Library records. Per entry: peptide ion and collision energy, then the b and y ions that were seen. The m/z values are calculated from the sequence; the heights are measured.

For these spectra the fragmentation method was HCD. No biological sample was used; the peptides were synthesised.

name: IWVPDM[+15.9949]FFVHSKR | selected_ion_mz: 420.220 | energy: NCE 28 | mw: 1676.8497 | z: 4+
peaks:
460.759 ... 100 <y7^2>; 300.171 ... 88 <b2>; 387.224 ... 63 <y6^2>; 527.305 ... 58 <y4>; 427.213 ... 53 <y10^3>
399.239 ... 52 <b3>; 640.316 ... 49 <y10^2>; 626.373 ... 39 <y5>; 264.156 ... 36 <y4^2>; 390.246 ... 33 <y3>
313.690 ... 32 <y5^2>; 534.276 ... 28 <y8^2>; 175.119 ... 19 <y1>; 591.790 ... 14 <y9^2>; 611.319 ... 14 <b5>
773.442 ... 14 <y6>; 920.510 ... 7 <y7>; 460.236 ... 6 <y11^3>; 303.214 ... 4 <y2>; 356.520 ... 4 <y8^3>
496.292 ... 4 <b4>; 758.354 ... 4 <b6>; 307.508 ... 3 <y7^3>; 195.627 ... 2 <y3^2>; 689.850 ... 2 <y11^2>

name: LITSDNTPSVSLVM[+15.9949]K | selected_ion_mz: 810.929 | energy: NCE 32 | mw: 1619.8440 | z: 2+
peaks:
876.486 ... 100 <y8>; 227.175 ... 75 <b2>; 294.148 ... 50 <y2>; 593.333 ... 38 <y5>; 393.217 ... 32 <y3>
147.113 ... 24 <y1>; 1394.683 ... 23 <y13>; 328.223 ... 22 <b3>; 506.301 ... 14 <y4>; 977.534 ... 14 <y9>
1293.635 ... 14 <y12>; 1091.577 ... 12 <y10>; 745.373 ... 9 <b7>; 779.433 ... 9 <y7>; 1206.604 ... 7 <y11>
692.401 ... 5 <y6>; 438.747 ... 4 <y8^2>

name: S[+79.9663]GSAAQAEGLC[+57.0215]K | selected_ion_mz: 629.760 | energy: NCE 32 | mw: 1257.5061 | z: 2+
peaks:
876.424 ... 100 <y8>; 677.329 ... 93 <y6>; 307.143 ... 75 <y2>; 477.249 ... 66 <y4>; 805.387 ... 60 <y7>
947.461 ... 56 <y9>; 606.292 ... 42 <y5>; 312.059 ... 39 <b3>; 147.113 ... 23 <y1>; 383.096 ... 11 <b4>
420.228 ... 11 <y3>; 225.027 ... 10 <b2>; 454.133 ... 6 <b5>; 1034.494 ... 4 <y10>; 403.197 ... 2 <y7^2>
653.229 ... 2 <b7>; 438.716 ... 1 <y8^2>; 1091.515 ... 1 <y11>

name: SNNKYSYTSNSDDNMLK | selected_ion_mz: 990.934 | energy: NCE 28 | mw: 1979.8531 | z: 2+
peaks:
1374.584 ... 100 <y12>; 607.283 ... 75 <b5>; 822.366 ... 62 <y7>; 1124.489 ... 62 <y10>; 1537.647 ... 62 <y13>
1023.441 ... 50 <y9>; 202.082 ... 38 <b2>; 444.220 ... 38 <b4>; 890.396 ... 38 <y15^2>; 1287.552 ... 38 <y11>
260.197 ... 25 <y2>; 505.280 ... 25 <y4>; 620.307 ... 25 <y5>; 694.315 ... 25 <b6>; 833.375 ... 25 <y14^2>
857.379 ... 25 <b7>; 958.427 ... 25 <b8>; 316.125 ... 12 <b3>

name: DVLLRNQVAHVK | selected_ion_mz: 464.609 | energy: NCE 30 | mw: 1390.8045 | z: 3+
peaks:
589.362 ... 100 <y10^2>; 532.820 ... 34 <y9^2>; 215.103 ... 24 <b2>; 246.181 ... 12 <y2>; 454.277 ... 9 <y4>
147.113 ... 8 <y1>; 476.278 ... 7 <y8^2>; 383.240 ... 5 <y3>; 553.346 ... 3 <y5>; 839.473 ... 3 <b7>
328.187 ... 2 <b3>; 597.372 ... 2 <b5>; 420.240 ... 1 <b7^2>; 711.415 ... 1 <b6>

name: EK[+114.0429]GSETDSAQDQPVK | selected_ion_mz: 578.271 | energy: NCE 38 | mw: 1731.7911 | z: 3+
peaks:
343.234 ... 100 <y3>; 714.378 ... 57 <y6>; 586.320 ... 44 <y5>; 147.113 ... 39 <y1>; 785.415 ... 33 <y7>
872.447 ... 21 <y8>; 471.293 ... 14 <y4>; 645.284 ... 13 <b5>; 246.181 ... 12 <y2>; 861.358 ... 10 <b7>
987.474 ... 8 <y9>; 746.332 ... 7 <b6>; 516.241 ... 6 <b4>; 948.391 ... 5 <b8>; 429.209 ... 4 <b3>
1019.428 ... 4 <b9>; 357.693 ... 2 <y6^2>; 1088.522 ... 2 <y10>

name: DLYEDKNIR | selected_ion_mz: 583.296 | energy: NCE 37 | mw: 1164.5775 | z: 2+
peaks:
774.410 ... 100 <y6>; 530.341 ... 89 <y4>; 937.474 ... 89 <y7>; 645.368 ... 87 <y5>; 469.241 ... 50 <y7^2>
229.118 ... 43 <b2>; 175.119 ... 37 <y1>; 402.246 ... 26 <y3>; 288.203 ... 11 <y2>; 323.188 ... 9 <y5^2>
525.783 ... 9 <y8^2>; 387.709 ... 7 <y6^2>; 392.182 ... 6 <b3>; 265.674 ... 4 <y4^2>

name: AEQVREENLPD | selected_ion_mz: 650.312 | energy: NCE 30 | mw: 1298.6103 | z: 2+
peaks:
231.098 ... 100 <y2>; 1069.527 ... 53 <b9>; 956.443 ... 22 <b8>; 478.725 ... 4 <b8^2>; 842.400 ... 4 <b7>
201.087 ... 3 <b2>; 329.146 ... 3 <b3>; 344.182 ... 3 <y3>; 535.267 ... 3 <b9^2>; 584.315 ... 2 <b5>
1099.538 ... 2 <y9>; 713.358 ... 1 <b6>; 872.411 ... 1 <y7>; 971.479 ... 1 <y8>